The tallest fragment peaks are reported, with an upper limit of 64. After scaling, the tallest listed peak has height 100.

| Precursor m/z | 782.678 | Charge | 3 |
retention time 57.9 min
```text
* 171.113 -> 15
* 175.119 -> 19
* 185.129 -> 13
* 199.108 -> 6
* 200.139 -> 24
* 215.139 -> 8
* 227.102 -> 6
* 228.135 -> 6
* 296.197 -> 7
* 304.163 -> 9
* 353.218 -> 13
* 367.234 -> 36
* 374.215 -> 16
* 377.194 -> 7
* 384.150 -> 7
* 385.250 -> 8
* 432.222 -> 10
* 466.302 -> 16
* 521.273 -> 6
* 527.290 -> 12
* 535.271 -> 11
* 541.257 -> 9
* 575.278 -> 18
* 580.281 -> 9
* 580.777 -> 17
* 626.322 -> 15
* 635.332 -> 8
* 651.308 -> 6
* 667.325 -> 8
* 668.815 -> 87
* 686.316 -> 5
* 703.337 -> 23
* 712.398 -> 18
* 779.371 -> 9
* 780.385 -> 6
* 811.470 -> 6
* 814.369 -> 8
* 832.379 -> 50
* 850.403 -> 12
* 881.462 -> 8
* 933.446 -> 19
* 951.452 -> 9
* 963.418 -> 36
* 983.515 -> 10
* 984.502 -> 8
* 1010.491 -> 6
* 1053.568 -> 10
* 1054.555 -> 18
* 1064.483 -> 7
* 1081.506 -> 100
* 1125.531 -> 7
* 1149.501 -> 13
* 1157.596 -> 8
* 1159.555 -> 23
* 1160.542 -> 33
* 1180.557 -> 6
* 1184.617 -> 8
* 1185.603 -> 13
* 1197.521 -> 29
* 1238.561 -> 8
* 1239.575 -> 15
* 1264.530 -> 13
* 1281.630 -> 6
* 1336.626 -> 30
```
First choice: IGEVHDGAATMDWMEQE[Methyl]QER, probability 90%
Mods: methylation on E17 | Chemical formula: C97H148N28O36S2 | Monoisotopic mass: 2345.0052 Da | Intensity explained: 30% | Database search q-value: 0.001 | Observed mass: 2345.012 Da | Order not fixed by the main ion series: I1-G2, E3-D6, G7-A8
Peak annotations:
m/z 175.12: y1
m/z 304.16: y2
m/z 432.22: y3
m/z 575.28: y4
m/z 703.34: y5
m/z 832.38: y6
m/z 963.42: y7
m/z 1149.50: y8
m/z 1264.53: y9
m/z 171.11: b2
m/z 651.31: b6
m/z 779.37: b8
m/z 850.40: b9
m/z 951.45: b10
m/z 1197.52: b12
m/z 686.32: y5-NH3
m/z 814.37: y6-H2O
m/z 933.45: b10-H2O
m/z 1064.48: b11-H2O

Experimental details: The sample derives from Maribacter sp. MAR_2009_72. The sample: strain: MAR_2009_72 (DSM 29384); material: cells; medium: HaHa_100V with 0.3 g/L casamino acids; treatment: galactose; dose: 2 g/L; time: harvest at OD600 0.25. The protease here was trypsin. Acquired on Q Exactive HF with HCD.